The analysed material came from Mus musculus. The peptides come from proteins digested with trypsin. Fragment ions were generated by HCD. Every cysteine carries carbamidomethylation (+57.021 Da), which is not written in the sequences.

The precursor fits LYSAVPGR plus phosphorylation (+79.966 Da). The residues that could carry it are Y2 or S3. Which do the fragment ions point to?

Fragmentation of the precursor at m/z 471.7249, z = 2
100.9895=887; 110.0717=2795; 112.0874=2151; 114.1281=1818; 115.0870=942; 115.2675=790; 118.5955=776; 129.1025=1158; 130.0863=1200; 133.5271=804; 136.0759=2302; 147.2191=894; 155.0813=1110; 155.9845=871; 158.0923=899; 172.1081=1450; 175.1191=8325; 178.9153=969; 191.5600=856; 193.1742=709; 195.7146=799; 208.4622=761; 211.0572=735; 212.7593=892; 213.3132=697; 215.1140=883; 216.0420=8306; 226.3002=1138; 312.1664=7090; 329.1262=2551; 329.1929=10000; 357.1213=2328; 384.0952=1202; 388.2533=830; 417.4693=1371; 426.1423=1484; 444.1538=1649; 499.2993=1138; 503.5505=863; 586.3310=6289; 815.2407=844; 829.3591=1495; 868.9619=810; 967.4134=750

Judged by b_2 at 357.1213 and y_6 at 586.3310, the fit is to Y2 and not to S3. Site = Y2; peptide = LY(ph)SAVPGR.

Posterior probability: 0.98
Ions assigned: 112.0874 (imm. R-NH3), 136.0759 (imm. Y), 155.0813 (int PG), 158.0923 (y_1-NH3), 175.1191 (y_1), 215.1140 (y_2-NH3), 216.0420 (imm. Y(ph)), 312.1664 (y_3-NH3), 329.1262 (a_2), 329.1929 (y_3), 357.1213 (b_2), 426.1423 (b_3-H2O), 444.1538 (b_3), 499.2993 (y_5), 586.3310 (y_6), 829.3591 (y_7)